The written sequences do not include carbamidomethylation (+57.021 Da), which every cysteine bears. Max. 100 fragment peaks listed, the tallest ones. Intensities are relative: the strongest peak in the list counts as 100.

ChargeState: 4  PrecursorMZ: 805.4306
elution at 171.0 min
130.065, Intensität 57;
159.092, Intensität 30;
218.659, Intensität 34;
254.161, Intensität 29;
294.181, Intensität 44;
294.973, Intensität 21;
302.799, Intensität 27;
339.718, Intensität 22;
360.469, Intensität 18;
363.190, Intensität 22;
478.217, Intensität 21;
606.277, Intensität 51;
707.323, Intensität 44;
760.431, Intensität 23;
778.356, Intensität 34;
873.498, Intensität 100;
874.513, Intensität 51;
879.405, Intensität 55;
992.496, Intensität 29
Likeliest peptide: RPHAAINLPLTLISLDDWSLITATGADSEK - high, 90%
PTMs: none
Theoretical neutral mass: 3217.6983 Da
Mass error: -1.6 ppm
Intensity explained: 62%
Backbone bonds with an ion: 10 of 29
Protein: tRNA-modifying protein YgfZ (PMI2017, B4F0N5)
Location: 10-39
Neutral mass: 3217.693 Da
What each peak is: [(159.09, "imm W"), (254.16, "b2"), (363.19, "y3"), (478.22, "y4"), (606.28, "y6"), (707.32, "y7"), (760.43, "b7"), (778.36, "y8"), (873.50, "b8"), (879.41, "y9"), (992.50, "y10")]

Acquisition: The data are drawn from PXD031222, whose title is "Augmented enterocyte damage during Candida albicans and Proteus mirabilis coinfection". The study's record names Candida albicans and Proteus mirabilis HI4320. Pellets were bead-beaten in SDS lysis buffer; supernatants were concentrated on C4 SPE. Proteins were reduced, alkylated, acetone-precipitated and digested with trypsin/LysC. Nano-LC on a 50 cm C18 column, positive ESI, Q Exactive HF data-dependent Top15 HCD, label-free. Experimental condition: strain: HI4320; medium: KBM cell culture medium; treatment: none (unconditioned medium); time: 5 h. Proteins were digested with trypsin. Data were collected on Q Exactive HF.